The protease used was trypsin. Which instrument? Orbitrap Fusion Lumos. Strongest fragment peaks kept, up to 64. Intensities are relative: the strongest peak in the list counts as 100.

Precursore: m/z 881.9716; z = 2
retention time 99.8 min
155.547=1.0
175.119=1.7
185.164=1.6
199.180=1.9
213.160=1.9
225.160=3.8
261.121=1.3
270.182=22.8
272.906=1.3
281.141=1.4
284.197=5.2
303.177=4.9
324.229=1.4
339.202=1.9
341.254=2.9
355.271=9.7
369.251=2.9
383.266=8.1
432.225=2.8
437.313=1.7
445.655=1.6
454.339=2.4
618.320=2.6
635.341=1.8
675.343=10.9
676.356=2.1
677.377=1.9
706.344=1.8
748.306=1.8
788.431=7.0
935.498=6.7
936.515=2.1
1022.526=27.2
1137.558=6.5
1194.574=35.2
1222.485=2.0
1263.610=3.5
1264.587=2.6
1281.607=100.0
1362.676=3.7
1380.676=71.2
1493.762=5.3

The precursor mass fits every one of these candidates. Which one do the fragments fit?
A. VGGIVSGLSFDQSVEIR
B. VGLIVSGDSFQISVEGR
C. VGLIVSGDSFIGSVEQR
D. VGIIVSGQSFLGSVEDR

Chosen: C (VGLIVSGDSFIGSVEQR). How many b and y ions does each candidate match? 1 for A, 11 for B, 15 for C and 8 for D.

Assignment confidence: almost certain, 99%
Peak assignments: 1281.607 = y12; 1380.676 = y13; 1194.574 = y11; 1022.526 = y9; 270.182 = b3; 675.343 = y6; 355.271 = a4; 383.266 = b4; 788.431 = y7; 935.498 = y8; 1137.558 = y10; 1493.762 = y14; 284.197 = internal-GLI; 303.177 = y2; 1362.676 = y13-H2O; 1263.610 = y12-H2O; 432.225 = y3; 1264.587 = y12-NH3; 618.320 = y5; 213.160 = internal-IV; 175.119 = y1; 185.164 = internal-IV-CO